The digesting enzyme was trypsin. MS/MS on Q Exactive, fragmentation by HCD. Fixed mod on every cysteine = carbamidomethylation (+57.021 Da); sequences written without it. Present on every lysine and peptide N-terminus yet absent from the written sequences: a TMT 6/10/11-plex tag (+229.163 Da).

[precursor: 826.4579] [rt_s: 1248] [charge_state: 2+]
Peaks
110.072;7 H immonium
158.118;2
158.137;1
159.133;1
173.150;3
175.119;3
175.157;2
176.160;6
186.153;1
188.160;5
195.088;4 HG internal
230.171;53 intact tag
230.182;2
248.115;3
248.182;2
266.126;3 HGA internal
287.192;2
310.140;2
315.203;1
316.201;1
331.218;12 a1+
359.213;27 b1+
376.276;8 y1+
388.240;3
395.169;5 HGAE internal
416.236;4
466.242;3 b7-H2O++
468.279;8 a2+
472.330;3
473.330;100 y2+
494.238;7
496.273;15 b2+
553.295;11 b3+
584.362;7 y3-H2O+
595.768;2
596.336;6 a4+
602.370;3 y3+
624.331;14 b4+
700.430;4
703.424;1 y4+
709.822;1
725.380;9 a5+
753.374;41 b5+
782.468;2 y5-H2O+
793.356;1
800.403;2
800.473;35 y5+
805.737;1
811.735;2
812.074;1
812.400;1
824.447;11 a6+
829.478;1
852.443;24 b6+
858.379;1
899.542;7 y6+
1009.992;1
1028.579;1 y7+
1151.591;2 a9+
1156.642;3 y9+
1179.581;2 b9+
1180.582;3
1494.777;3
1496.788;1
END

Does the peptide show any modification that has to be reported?
Negative.

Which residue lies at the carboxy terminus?
It is lysine (K).

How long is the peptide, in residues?
Number of residues: 11.

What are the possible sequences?
EHGAEVPTEPK, confident, 99%

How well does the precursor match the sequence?
From the calculated m/z, 826.4564, an error of +1.8 ppm follows.

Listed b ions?
b1, b2, b3, b4, b5, b6 and b9.